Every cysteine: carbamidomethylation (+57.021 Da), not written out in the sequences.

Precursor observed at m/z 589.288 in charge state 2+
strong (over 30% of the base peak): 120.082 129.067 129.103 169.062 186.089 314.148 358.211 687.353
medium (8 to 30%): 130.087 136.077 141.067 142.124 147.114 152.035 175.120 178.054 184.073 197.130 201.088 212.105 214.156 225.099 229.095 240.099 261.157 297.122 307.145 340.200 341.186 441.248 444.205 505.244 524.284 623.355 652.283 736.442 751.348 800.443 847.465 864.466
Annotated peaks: 358.211 -> y3, 186.089 -> b2, 129.103 -> y1-H2O, 687.353 -> y6-CH4SO, 169.062 -> b2-NH3, 314.148 -> b3, 751.348 -> y6, 147.114 -> y1, 800.443 -> y7-CH4SO, 130.087 -> y1-NH3, 212.105 -> internal PN, 297.122 -> b3-NH3, 441.248 -> y4-CH4SO, 652.283 -> y5, 505.244 -> y4, 341.186 -> y3-NH3, 340.200 -> y3-H2O, 261.157 -> y2
Peptide: GQQLVM[Oxidation]M[Oxidation]PNK, probability 99%
Modified residues: oxidation on M6 and oxidation on M7 | Bond coverage: 8 of 9 | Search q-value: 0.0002 | Observed mass: 1176.561 Da

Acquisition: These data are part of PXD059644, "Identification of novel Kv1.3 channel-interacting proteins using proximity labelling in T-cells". The sample was prepared from Homo sapiens. Proteins were proteolysed with trypsin. MS used: Q Exactive. Note that fragments of known charge are reported as if singly charged.